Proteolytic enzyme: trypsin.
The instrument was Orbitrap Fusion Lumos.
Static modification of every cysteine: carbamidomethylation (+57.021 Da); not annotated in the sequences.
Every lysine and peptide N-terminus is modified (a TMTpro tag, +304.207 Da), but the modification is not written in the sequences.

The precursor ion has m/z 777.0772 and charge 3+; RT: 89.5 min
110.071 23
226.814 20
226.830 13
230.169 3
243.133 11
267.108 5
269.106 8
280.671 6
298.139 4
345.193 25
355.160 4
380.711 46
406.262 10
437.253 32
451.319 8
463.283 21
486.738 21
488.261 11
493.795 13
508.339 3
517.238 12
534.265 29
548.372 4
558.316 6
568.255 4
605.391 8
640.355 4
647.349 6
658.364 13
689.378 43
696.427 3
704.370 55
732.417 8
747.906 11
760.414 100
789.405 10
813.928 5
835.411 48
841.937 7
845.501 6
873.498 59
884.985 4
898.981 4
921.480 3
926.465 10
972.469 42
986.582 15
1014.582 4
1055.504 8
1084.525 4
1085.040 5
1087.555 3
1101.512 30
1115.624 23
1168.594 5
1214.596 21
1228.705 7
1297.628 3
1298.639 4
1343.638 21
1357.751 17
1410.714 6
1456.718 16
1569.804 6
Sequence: TGPEAILELEHMGLPFS[+27.9949]R - very likely
Precursor mass error: -0.5 ppm
Cleavages seen: 13 of 17
Precursor neutral mass: 2328.210 Da
Marked peaks: 110.071 = Imm-H, 243.133 = internal-LE, 267.108 = internal-EH, 269.106 = internal-HM, 298.139 = internal-PEA, 355.160 = internal-GPEA, 406.262 = b1, 463.283 = b2, 486.738 = y8^2, 517.238 = y4-NH3, 534.265 = y4, 647.349 = y5, 689.378 = b4, 704.370 = y6, 732.417 = a5, 747.906 = b11^2, 760.414 = b5, 835.411 = y7, 841.937 = b13^2, 845.501 = a6, 873.498 = b6, 972.469 = y8, 986.582 = b7, 1101.512 = y9, 1115.624 = b8, 1214.596 = y10, 1228.705 = b9, 1343.638 = y11, 1357.751 = b10, 1456.718 = y12, 1569.804 = y13